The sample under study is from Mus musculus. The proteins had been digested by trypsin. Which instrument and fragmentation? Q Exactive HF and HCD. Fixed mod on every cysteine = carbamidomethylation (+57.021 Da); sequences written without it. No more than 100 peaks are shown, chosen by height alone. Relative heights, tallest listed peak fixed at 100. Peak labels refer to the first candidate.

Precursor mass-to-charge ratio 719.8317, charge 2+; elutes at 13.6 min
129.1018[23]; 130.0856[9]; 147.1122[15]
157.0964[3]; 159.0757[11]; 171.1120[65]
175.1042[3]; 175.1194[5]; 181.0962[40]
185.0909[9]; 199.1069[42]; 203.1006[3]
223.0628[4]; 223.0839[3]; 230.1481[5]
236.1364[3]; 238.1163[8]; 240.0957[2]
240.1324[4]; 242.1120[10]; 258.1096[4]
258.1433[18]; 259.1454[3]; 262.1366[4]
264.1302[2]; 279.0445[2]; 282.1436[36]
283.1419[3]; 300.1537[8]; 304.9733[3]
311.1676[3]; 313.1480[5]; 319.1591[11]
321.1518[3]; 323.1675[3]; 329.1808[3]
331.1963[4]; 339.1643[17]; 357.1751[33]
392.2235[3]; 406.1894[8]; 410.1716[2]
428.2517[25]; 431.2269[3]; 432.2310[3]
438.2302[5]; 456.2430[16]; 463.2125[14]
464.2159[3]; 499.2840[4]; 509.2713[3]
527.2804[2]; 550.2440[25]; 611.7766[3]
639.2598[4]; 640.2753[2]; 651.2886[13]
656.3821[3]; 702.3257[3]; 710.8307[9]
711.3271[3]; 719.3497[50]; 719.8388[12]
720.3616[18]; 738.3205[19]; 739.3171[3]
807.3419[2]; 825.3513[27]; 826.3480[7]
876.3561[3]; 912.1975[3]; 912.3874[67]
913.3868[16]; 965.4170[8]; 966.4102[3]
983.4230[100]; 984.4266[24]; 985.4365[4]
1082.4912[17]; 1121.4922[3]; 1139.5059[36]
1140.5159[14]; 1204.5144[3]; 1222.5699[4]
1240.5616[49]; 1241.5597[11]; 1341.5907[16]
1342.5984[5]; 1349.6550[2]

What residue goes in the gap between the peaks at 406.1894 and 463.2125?
The peaks are 57.0231 apart, matching glycine (G) with residue mass 57.0215.

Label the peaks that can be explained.
m/z 147.1122: y1 +K
m/z 262.1366: y2 +D
m/z 319.1591: y3 +G
m/z 406.1894: y4 +S
m/z 463.2125: y5 +G
m/z 550.2440: y6 +S
m/z 651.2886: y7 +T
m/z 738.3205: y8 +S
m/z 825.3513: y9 +S
m/z 912.3874: y10 +S
m/z 983.4230: y11 +A
m/z 1082.4912: y12 +V
m/z 1139.5059: y13 +G
m/z 1240.5616: y14 +T
m/z 199.1069: b2 +PT
m/z 300.1537: b3 +T
m/z 357.1751: b4 +G
m/z 456.2430: b5 +V
m/z 527.2804: b6 +A
m/z 129.1018: y1-H2O
m/z 130.0856: y1-NH3
m/z 807.3419: y9-H2O
m/z 965.4170: y11-H2O
m/z 1121.4922: y13-H2O
m/z 611.7766: y14-H2O(2+)
m/z 181.0962: b2-H2O
m/z 282.1436: b3-H2O
m/z 339.1643: b4-H2O
m/z 438.2302: b5-H2O
m/z 509.2713: b6-H2O
m/z 171.1120: a2
m/z 329.1808: a4
m/z 428.2517: a5
m/z 499.2840: a6
m/z 710.8307: p-H2O(2+)
m/z 157.0964: internal GV
m/z 159.0757: internal TG
m/z 185.0909: internal TT-H2O
m/z 203.1006: internal TT
m/z 240.1324: internal TGV-H2O
m/z 258.1433: internal TGV
m/z 259.1454: internal TGV 13C
m/z 464.2159: y5 13C
m/z 711.3271: p-H2O(2+) 13C
m/z 739.3171: y8 13C
m/z 826.3480: y9 13C
m/z 913.3868: y10 13C
m/z 984.4266: y11 13C
m/z 985.4365: y11 13C2
m/z 1140.5159: y13 13C
m/z 1241.5597: y14 13C

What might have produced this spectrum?
1) PTTGVASSSTSGSGDK (confidence 99%)

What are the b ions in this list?
b2, b3, b4, b5 and b6.

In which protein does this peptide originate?
DNA mismatch repair protein Mlh1 (Mlh1, Q9JK91), residues 362 to 377.

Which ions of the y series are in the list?
y1, y2, y3, y4, y5, y6, y7, y8, y9, y10, y11, y12, y13 and y14.

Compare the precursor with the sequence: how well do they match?
The expected m/z is 719.8364, making the error -6.6 ppm.